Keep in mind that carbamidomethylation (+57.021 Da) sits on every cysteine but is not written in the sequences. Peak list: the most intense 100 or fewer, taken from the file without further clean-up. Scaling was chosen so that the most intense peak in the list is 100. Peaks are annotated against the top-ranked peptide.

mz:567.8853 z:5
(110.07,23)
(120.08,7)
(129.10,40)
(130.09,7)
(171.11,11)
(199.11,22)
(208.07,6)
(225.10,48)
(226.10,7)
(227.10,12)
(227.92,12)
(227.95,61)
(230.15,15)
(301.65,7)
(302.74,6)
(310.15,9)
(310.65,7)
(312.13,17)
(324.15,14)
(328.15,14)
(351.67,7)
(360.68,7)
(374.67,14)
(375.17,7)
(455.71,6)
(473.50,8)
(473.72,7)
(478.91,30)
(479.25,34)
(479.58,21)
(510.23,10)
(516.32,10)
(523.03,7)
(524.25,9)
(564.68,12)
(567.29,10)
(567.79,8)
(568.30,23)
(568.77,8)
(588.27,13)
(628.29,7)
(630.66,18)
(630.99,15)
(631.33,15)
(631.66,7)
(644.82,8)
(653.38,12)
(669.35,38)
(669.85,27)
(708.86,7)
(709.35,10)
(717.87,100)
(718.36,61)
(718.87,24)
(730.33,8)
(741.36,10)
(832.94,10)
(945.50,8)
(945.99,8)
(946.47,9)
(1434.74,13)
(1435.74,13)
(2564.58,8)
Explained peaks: y4+ (516.32) | y5+ +H (653.38) | y11++ (669.35) | y12+ +P (1434.74) | y12++ (717.87) | y12+++ (478.91) | y16++ (945.50) | y16+++ (630.66) | b2+ +SH (225.10) | b3+ +S (312.13) | b5+ +PT (510.23) | b6++ +H (324.15) | b7++ +T (374.67) | b9++ +PT (473.72) | y1-H2O+ (129.10) | y1-NH3+ (130.09) | y12-H2O++ (708.86) | y12-NH3++ (709.35) | b7-H2O+ (730.33) | b12-H2O++ (628.29) | b14-NH3++ (741.36) | internal PT-CO (171.11) | internal PT (199.11) | internal PE (227.10) | internal TK (230.15) | internal TPE (328.15) | Imm-H (110.07) | b2+ iso1 (226.10) | b7++ iso1 (375.17) | y12+++ iso1 (479.25) | y12+++ iso2 (479.58) | y16+++ iso1 (630.99) | y16+++ iso2 (631.33) | y16+++ iso3 (631.66) | y11++ iso1 (669.85) | y12++ iso1 (718.36) | y16++ iso1 (945.99) | y12+ iso1 (1435.74)
Candidate peptides: {"SHSPTHTPTPETKPPTEDELHQQIK": "90%"}
PTMs: none
Formula: C122H191N35O43
Explained intensity: 72%
Cleavages seen: 10 of 24
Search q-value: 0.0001
From protein: Regulator of G-protein signaling 7 (Rgs7, O54829)
Observed mass: 2834.390 Da

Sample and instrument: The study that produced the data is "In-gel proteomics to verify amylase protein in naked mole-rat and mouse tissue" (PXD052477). Species in the dataset: Mus musculus and Heterocephalus glaber. Experimental condition: extract: in-gel tryptic digest. The sample was digested using trypsin. Peptides were fragmented with HCD and the spectra were recorded on Orbitrap Exploris 480.